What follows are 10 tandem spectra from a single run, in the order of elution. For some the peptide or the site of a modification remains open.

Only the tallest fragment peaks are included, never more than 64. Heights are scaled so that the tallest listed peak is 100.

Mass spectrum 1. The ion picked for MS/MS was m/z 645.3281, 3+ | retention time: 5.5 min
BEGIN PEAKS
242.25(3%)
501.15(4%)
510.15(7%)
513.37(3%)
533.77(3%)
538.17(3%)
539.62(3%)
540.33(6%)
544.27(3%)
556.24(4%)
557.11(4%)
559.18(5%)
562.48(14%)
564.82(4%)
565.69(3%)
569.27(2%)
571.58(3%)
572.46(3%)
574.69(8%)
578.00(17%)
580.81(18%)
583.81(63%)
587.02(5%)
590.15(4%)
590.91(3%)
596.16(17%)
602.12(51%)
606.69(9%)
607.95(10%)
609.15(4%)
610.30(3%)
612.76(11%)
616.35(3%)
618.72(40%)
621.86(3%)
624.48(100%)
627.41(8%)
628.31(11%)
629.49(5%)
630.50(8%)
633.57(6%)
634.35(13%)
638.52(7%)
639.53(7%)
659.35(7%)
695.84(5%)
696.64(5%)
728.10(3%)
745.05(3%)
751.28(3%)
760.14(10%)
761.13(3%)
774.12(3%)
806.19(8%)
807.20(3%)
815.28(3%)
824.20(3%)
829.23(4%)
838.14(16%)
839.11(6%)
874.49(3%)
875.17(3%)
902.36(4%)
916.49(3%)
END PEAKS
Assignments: b5 (544.27); y14+++ (583.81); b15+++ (602.12); y10++ (638.52); b6 (659.35); y12++ (760.14); b14++ (838.14); y14++ (874.49); b8 (916.49)
Putative peptide: ADTQKDKEQKRM(+15.99)AQQL - 99%
Precursor mass error: -3.2 ppm
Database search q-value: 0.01
Protein: CUGBP Elav-like family member 1 (CELF1, Q92879)
Taxon: Homo sapiens

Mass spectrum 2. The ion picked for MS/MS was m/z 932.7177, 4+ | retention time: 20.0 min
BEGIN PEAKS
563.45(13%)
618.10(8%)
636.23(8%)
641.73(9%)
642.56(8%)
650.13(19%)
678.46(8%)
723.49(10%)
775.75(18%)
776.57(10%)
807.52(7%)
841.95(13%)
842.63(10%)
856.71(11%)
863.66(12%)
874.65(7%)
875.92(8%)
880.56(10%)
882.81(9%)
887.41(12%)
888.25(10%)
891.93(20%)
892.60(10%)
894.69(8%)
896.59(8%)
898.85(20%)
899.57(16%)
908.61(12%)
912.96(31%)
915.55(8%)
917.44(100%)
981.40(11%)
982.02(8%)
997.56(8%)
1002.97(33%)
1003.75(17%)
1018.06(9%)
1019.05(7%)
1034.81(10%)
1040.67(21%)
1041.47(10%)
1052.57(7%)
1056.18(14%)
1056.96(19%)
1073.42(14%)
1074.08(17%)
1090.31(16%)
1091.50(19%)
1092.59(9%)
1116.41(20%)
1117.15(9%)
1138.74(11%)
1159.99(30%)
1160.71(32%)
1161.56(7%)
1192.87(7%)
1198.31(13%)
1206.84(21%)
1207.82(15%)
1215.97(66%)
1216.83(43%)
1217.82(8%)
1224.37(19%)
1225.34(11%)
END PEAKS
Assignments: y4 (563.45); y5 (678.46); b6 (723.49); y6 (807.52); y16++ (917.44); y17++ (981.40); y26+++ (1002.97); b19++ (1090.31); y9 (1091.50); y9 iso1 (1092.59); b21++ (1198.31); y21++ (1215.97)
Putative peptide: HNMKVLPGM(+15.99)HHPIQMKPADSEKNNAVEDRKLF - 50%; else HNM(+15.99)KVLPGMHHPIQMKPADSEKNNAVEDRKLF - 20%; else HNMKVLPGMHHPIQM(+15.99)KPADSEKNNAVEDRKLF - 15%
Positional isomers that this scan does not fully resolve.
Protein: CUGBP Elav-like family member 1 (CELF1, Q92879)
Taxon: Homo sapiens

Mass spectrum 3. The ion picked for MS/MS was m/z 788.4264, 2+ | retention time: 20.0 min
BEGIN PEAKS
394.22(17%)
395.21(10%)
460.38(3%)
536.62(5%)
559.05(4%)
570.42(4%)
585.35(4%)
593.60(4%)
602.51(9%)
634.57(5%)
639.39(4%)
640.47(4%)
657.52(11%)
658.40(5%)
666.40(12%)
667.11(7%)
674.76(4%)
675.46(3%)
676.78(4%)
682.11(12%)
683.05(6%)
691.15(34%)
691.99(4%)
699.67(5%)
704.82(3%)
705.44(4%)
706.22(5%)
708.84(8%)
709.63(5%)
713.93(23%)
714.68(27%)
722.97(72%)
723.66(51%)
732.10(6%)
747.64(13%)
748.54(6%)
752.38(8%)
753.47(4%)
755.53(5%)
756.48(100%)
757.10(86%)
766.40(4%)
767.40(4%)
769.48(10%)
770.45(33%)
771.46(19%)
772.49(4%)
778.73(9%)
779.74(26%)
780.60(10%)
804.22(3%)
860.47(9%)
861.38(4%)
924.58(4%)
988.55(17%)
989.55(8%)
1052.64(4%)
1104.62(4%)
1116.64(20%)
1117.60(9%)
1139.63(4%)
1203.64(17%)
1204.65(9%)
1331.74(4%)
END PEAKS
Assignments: y4 (460.38); y5-H2O (570.42); b10++ (602.51); b12++ (722.97); precursor-H2O++ (779.74); b7 (860.47); b7 iso1 (861.38); b8 (988.55); b8 iso1 (989.55); b9 (1116.64); b9 iso1 (1117.60); b10 (1203.64); b10 iso1 (1204.65)
Putative peptide: NISREM(+15.99)LQQSKIL - 99%
Precursor mass error: -4.3 ppm
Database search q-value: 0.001

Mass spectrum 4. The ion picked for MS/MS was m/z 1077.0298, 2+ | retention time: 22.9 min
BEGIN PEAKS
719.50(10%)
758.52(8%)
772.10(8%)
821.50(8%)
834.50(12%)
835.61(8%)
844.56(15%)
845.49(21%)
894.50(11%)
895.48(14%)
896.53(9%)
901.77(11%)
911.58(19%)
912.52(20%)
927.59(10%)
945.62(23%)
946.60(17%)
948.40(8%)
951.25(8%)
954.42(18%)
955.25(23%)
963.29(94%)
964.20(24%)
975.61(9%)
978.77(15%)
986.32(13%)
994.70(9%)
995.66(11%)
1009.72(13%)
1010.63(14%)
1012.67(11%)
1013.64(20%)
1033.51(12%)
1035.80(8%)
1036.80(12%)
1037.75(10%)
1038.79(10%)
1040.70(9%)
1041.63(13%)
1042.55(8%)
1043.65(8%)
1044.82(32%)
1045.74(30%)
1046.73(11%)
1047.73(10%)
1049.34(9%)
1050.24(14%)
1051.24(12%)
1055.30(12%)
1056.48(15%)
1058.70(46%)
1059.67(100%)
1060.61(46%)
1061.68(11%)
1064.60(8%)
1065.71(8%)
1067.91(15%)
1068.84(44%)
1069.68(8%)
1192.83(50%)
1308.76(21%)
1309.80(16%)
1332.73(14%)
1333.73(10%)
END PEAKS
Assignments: y6 (758.52); b7 (845.49); y7 (895.48); y7 iso1 (896.53); b16++ (951.25); y16++ (963.29); y8 (1009.72); precursor-NH3++ (1068.84); y11 (1308.76); y11 iso1 (1309.80)
Putative peptide: IDLHNHDLGENHHLRVSF - 90%
Precursor mass error: -5.2 ppm
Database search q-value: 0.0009
Protein: Polypyrimidine tract-binding protein 1 (PTBP1, P26599)
Taxon: Homo sapiens

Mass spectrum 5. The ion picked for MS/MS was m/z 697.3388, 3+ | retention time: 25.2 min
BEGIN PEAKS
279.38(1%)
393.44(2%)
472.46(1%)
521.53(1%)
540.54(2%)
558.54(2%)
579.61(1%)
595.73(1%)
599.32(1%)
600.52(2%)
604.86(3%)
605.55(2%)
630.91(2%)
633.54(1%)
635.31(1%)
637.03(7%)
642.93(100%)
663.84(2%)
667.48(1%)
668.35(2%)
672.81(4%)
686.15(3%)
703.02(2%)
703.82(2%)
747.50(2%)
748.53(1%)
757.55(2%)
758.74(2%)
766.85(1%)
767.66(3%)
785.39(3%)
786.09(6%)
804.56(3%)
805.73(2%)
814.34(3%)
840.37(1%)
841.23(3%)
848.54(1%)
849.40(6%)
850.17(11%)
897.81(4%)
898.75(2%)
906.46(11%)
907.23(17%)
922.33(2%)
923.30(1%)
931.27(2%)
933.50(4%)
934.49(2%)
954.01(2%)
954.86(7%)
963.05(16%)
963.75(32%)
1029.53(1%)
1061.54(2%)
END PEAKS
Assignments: b5 (558.54); y7 (747.50); y7 iso1 (748.53); b16++ (785.39); y8 (804.56); y8 iso1 (805.73); b18++ (849.40); b19++ (906.46); y9 (933.50); y9 iso1 (934.49); b20-H2O++ (954.01); b20++ (963.05)
Putative peptide: TQQSIGAAGSQKEGPEGANLF - 99%
Precursor mass error: -6.2 ppm
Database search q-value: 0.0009
Protein: CUGBP Elav-like family member 1 (CELF1, Q92879)
Taxon: Homo sapiens

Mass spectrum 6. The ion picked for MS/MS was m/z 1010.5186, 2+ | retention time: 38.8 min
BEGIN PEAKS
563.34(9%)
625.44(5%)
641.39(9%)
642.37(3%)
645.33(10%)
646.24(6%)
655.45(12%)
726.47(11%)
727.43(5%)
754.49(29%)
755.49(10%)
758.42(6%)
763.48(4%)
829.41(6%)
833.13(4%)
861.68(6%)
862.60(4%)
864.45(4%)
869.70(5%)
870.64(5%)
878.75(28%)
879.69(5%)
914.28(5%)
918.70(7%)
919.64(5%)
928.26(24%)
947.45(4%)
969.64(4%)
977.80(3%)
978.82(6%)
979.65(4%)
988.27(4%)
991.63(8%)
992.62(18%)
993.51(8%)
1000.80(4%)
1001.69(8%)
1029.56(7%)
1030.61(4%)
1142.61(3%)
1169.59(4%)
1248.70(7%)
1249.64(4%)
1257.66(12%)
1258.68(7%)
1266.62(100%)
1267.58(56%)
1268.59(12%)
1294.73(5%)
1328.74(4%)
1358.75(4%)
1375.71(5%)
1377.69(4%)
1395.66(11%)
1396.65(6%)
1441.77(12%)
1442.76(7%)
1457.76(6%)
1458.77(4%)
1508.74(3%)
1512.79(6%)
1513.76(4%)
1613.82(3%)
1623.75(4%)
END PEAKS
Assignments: b6 (726.47); b6 iso1 (727.43); y7 (763.48); b17++ (928.26); y9 (991.63); precursor-H2O++ (1001.69); b9 (1029.56); b9 iso1 (1030.61); b10 (1142.61); b11 (1257.66); b11 iso1 (1258.68); y12 (1294.73); b12 (1328.74); b13 (1441.77); b13 iso1 (1442.76); b14 (1512.79); b14 iso1 (1513.76)
Putative peptide: VRNIQDTSDLDAIAKDVF - 99%
Precursor mass error: -2.3 ppm
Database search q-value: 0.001
Protein: Constitutive coactivator of PPAR-gamma-like protein 1 (FAM120A, Q9NZB2)
Taxon: Homo sapiens

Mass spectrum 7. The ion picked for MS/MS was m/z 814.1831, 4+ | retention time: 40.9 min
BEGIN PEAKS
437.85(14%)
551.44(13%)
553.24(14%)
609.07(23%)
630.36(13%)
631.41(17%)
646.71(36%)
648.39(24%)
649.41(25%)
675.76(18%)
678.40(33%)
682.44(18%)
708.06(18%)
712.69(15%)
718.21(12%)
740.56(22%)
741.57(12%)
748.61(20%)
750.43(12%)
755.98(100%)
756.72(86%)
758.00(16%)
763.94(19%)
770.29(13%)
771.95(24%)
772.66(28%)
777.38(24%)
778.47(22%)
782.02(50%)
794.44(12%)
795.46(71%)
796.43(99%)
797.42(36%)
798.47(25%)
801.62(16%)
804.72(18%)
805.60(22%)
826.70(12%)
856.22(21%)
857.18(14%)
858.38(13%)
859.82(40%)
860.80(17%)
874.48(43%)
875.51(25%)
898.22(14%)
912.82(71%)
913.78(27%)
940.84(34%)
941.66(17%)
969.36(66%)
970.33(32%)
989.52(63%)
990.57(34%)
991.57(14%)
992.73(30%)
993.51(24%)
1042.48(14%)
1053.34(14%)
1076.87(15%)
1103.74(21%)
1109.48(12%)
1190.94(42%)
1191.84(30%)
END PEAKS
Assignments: y7++ (437.85); b18+++ (646.71); y5 (678.40); b13++ (708.06); b21+++ (755.98); b14++ (771.95); y6 (777.38); b16++ (856.22); b24+++ (859.82); y7 (874.48); y7 iso1 (875.51); b17++ (912.82); b26+++ (940.84); b18++ (969.36); y8 (989.52); y8 iso1 (990.57); b20++ (1076.87); b22++ (1190.94)
Putative peptide: RAAM(+15.99)EALVVEVTKQPAIISQLDPVNERM(+15.99)L - 99%
Precursor mass error: -5.4 ppm
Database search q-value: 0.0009
Protein: ATP-dependent RNA helicase A (DHX9, Q08211)
Taxon: Homo sapiens

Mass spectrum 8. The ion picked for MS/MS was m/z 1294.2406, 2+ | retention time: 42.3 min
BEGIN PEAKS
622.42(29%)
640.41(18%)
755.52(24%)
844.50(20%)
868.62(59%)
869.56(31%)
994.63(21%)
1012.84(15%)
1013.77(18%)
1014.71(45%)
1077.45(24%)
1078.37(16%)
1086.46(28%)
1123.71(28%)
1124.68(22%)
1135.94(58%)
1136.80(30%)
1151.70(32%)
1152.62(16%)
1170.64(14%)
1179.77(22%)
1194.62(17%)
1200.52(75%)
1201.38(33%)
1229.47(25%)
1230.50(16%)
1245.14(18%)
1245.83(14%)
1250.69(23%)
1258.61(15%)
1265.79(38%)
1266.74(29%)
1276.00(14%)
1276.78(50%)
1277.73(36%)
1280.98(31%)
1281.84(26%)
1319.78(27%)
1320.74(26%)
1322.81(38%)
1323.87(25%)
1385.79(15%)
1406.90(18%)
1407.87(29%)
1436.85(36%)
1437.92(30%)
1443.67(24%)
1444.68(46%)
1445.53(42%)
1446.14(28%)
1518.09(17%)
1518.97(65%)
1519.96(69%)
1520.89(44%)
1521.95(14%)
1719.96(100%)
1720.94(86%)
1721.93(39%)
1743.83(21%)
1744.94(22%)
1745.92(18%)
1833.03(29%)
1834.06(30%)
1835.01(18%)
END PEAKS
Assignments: y6-H2O (640.41); y7 (755.52); y8 (868.62); y8 iso1 (869.56); b10 (994.63); b11 (1123.71); b11 iso1 (1124.68); b22++ (1135.94); y11 (1151.70); y11 iso1 (1152.62); b12 (1194.62); y24++ (1250.69); y12 (1265.79); y12 iso1 (1266.74); b13 (1322.81); b13 iso1 (1323.87); b14 (1436.85); b14 iso1 (1437.92); b17 (1719.96); b17 iso1 (1720.94); b18 (1833.03); b18 iso1 (1834.06)
Putative peptide: SVSPVVRVAVEAKNPADLPKLVEGL - 99%
Precursor mass error: -3.0 ppm
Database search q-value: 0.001
Protein: Elongation factor 2 (EEF2, P13639)
Taxon: Homo sapiens

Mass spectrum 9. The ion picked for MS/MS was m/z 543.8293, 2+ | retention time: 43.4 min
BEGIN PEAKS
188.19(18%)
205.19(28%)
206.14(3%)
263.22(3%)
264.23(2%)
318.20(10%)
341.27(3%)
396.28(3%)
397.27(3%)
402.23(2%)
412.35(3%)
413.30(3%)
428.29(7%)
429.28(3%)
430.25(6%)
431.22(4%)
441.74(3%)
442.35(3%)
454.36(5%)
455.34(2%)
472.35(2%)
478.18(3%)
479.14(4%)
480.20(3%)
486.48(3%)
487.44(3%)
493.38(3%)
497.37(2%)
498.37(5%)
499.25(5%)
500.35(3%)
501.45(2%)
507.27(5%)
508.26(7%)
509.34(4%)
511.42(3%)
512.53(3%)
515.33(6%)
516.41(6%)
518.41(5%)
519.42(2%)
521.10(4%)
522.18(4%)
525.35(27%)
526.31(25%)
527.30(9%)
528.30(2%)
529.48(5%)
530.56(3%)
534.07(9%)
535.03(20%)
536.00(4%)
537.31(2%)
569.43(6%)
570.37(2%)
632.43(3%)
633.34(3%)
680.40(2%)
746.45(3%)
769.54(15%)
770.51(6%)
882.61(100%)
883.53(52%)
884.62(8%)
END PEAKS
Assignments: y1-NH3 (188.19); y1 (205.19); y2 (318.20); b3 (341.27); y3-H2O (413.30); b4 (454.36); y4 (518.41); y4 iso1 (519.42); precursor-H2O++ (535.03); b5 (569.43); b5 iso1 (570.37); y5 (633.34); y6 (746.45); b7 (769.54); b7 iso1 (770.51); b8 (882.61); b8 iso1 (883.53)
Putative peptide: KLVLDSIIW - 99%
Precursor mass error: -4.1 ppm
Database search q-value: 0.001
Protein: Exportin-1 (XPO1, O14980)
Taxon: Homo sapiens

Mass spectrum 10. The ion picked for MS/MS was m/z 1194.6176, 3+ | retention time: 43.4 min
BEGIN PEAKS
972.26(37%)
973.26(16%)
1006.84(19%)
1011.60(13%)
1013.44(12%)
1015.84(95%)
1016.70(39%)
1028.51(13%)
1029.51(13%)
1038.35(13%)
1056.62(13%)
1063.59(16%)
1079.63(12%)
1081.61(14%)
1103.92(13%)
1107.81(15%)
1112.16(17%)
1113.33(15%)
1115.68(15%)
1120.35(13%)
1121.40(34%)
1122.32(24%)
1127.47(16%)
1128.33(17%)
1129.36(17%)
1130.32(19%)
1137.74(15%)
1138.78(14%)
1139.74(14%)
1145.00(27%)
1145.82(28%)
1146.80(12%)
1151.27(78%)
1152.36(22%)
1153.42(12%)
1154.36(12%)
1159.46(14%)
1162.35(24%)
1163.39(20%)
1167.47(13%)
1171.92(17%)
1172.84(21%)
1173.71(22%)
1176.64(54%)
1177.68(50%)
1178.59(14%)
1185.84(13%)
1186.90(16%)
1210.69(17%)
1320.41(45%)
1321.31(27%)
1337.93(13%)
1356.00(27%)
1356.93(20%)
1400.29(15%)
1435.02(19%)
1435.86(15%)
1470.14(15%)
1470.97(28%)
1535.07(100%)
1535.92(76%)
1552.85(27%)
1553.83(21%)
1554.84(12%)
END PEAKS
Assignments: b19++ (972.26); b11 (1013.44); b20++ (1015.84); b22++ (1107.81); b23++ (1151.27); b24++ (1186.90); y13 (1210.69); b27++ (1320.41); b28++ (1356.00); b30++ (1435.02); b32++ (1535.07); y17 (1552.85); y17 iso1 (1553.83)
Putative peptide: AAARAAVSAFPTDSLERDLSPSSAPAVASAAEPTLAL - 90%
Precursor mass error: -1.8 ppm
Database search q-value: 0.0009
Protein: Insulin receptor substrate 4 (IRS4, O14654)
Taxon: Homo sapiens

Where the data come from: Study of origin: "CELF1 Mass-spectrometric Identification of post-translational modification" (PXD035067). Derived from Homo sapiens. The study asks how phosphorylation controls the stability of the RNA-binding protein CELF1 during epithelial-to-mesenchymal transition of breast epithelial cells. GFP-tagged CELF1 was expressed in MCF-10A cells treated with TGF-beta and the proteasome inhibitor MG-132, pulled down with GFP-trap, gel-purified and digested separately with trypsin or chymotrypsin to map post-translational modification sites. Enzyme: chymotrypsin. Precursors were fragmented using CID; instrument: Orbitrap Fusion Lumos. Low-resolution MS/MS; allow 0.5 m/z on fragment masses.